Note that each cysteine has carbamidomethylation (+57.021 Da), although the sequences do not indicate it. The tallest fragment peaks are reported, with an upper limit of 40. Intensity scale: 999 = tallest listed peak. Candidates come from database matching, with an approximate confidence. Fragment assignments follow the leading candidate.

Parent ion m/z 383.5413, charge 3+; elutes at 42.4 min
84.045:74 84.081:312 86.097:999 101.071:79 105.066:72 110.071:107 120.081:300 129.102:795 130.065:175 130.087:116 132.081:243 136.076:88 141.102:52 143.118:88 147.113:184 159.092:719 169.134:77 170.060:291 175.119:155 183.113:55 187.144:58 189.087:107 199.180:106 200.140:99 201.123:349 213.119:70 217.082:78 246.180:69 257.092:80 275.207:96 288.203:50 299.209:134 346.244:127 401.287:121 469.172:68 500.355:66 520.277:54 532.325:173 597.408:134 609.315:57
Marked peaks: y1 (147.113), y2 (275.207), y3 (346.244), y4 (532.325), y1-H2O (129.102), y1-NH3 (130.087), immonium E-H2O (84.045), immonium K-NH3 (84.081), immonium L/I (86.097), immonium W (159.092)
Best hit: WSETIWAKK
Match confidence: 99%
Calculated monoisotopic mass: 1147.6026 Da
Mass error: -0.5 ppm
Cleavages seen: 4 of 8
Observed mass: 1147.602 Da
Order taken from the database: W1-I5

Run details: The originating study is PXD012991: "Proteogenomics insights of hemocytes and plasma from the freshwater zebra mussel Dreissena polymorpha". organism=Dreissena polymorpha. Proteins were proteolysed with trypsin. Source instrument: Q Exactive.